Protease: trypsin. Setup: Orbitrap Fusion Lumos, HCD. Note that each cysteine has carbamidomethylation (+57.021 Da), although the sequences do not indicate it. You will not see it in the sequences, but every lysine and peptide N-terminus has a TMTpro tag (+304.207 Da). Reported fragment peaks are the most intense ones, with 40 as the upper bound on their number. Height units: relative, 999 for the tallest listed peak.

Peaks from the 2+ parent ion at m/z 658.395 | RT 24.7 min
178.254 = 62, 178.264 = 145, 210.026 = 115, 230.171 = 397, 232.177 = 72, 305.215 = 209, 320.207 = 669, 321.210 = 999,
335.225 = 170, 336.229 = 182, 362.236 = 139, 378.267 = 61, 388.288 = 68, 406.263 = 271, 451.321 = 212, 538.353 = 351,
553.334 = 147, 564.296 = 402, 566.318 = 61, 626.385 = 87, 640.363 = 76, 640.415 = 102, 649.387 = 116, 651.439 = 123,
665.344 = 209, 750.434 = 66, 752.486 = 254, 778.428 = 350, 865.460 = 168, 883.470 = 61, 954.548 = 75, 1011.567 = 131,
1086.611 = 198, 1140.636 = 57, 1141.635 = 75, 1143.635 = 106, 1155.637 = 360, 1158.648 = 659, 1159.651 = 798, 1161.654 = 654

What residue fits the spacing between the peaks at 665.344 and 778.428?
Delta = 113.084; match: leucine or isoleucine (L/I) (residue mass 113.084).

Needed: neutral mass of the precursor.
Evaluating 2 × (m/z − 1.00728) gives 1314.775 Da.

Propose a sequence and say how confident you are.
GSDTISK - 90%

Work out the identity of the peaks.
intact tag (305.215); b1 (362.236); y1 (451.321); y2 (538.353); b3 (564.296); prec-H2O++ (649.387); y3 (651.439); b4 (665.344); a5 (750.434); y4 (752.486); b5 (778.428); b6 (865.460); y6 (954.548)

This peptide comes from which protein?
Endothelial cell-selective adhesion molecule (Esam, Q925F2), residues 303 to 309.